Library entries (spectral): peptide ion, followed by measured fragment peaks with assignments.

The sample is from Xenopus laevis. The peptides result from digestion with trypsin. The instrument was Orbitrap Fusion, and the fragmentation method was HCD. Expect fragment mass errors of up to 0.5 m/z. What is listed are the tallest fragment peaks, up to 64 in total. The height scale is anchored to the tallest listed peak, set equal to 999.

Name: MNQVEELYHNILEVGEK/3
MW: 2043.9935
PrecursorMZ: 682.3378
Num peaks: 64
129.10 946 y1-H2O
132.99 999
136.09 433 imm. Y
147.07 531 y1
177.06 574
185.11 501
201.09 755
229.03 446
243.11 624
244.07 330
245.98 481 b2
259.07 277 y2-NH3
314.16 210
333.03 374 y3
357.01 316
358.08 221
372.10 208
374.19 295 b3
411.23 292
414.26 231
432.15 386 y4
443.13 231
474.32 248
498.64 257
519.88 284 y9^2+
546.22 370
572.49 225 b9^2+
581.47 285
583.20 212
589.16 258
601.25 341 y10^2+
645.19 348
665.43 410
674.11 362
774.26 397
775.25 283
777.73 403
786.65 516 y13^2+
787.25 636
792.36 413
802.19 207
815.40 328
836.41 657 y14^2+
837.26 204
891.51 258 y15-H2O^2+
892.33 303
900.30 426 y15^2+
901.39 387
902.34 258
921.43 347
922.32 317
972.25 196
1006.49 251
1026.44 204
1038.46 647 y9
1039.55 340 y9 isotope
1050.34 286
1061.15 194
1179.47 288
1180.44 271
1201.42 246 y10
1202.53 207 y10 isotope
1250.57 208
1251.53 291
Probability: 99%

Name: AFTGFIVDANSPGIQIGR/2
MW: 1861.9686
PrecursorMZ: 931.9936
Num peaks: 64
129.11 542
130.02 374
136.08 591
147.15 283
169.06 284
185.12 329
201.14 256
226.00 228
227.15 234
244.16 482
261.11 235
270.07 266
306.16 335
345.09 235 y3
363.17 215
372.25 345
408.18 218
473.16 270 y4
475.93 268
479.17 225
496.27 215
506.39 246
520.25 228
524.11 444 b5
527.98 319
559.20 238
591.36 213
627.96 250
634.24 253
691.19 291
723.43 333
740.30 525 y7
751.47 310
775.50 504
788.60 368
789.60 467
827.40 452 y8
828.39 261 y8 isotope
856.35 295
860.31 341
867.31 264
887.18 296
917.06 354
941.47 539 y9
942.31 424
1012.36 607 y10
1013.38 308 y10 isotope
1034.50 268
1037.65 282
1061.34 281
1063.46 279
1106.72 498
1119.68 282
1124.71 268
1127.43 848 y11
1128.52 660 y11 isotope
1157.24 389
1202.91 232
1209.60 239 y12-NH3
1226.54 999 y12
1227.65 565 y12 isotope
1228.51 357
1339.73 477 y13
1340.68 216 y13 isotope
Probability: 99%